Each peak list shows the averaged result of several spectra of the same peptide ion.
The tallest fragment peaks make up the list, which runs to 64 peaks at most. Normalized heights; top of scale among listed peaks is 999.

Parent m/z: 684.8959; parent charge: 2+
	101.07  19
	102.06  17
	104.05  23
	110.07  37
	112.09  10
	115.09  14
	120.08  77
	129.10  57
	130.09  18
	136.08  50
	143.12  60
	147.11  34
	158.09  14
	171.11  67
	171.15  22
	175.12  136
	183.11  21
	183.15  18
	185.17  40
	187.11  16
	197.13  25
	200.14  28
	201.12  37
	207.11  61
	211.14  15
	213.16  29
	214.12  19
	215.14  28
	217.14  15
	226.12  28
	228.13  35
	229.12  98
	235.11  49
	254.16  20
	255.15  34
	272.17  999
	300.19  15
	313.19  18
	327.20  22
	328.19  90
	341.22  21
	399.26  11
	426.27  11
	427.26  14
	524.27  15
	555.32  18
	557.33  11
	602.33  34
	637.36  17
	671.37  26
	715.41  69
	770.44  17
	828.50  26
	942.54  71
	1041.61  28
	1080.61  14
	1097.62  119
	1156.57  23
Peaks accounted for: y(2) = 272.17 | y(1) = 175.12 | b(10) = 1097.62 | b(2) = 229.12 | b(3) = 328.19 | y(8) = 942.54 | y(6) = 715.41 | a(2) = 201.12 | NL internal = 228.13 | y(2)-NH3 = 255.15 | y(5) = 602.33 | NL-CO internal = 200.14 | y(9) = 1041.61 | y(7) = 828.50 | VNL internal = 327.20 | NLI internal = 341.22 | y(2)-H2O = 254.16 | VN internal = 214.12 | VVN internal = 313.19 | b(6)-NH3 = 637.36 | b(5)-NH3 = 524.27 | a(3) = 300.19 | b(4) = 427.26 | y(1)-NH3 = 158.09 | a(4) = 399.26 | VVNL internal = 426.27 | immonium R-NH3 = 112.09
Proposed peptide: LDVVNLISKDPR (very high)
Modified residues: none
Elemental formula: C60H105N17O19
From protein: Trehalose-6-phosphate hydrolase (treC, P28904)
Protein positions: 199-210
Taxon: Escherichia coli

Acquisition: Sample organism: Escherichia coli. Dissociation method: HCD.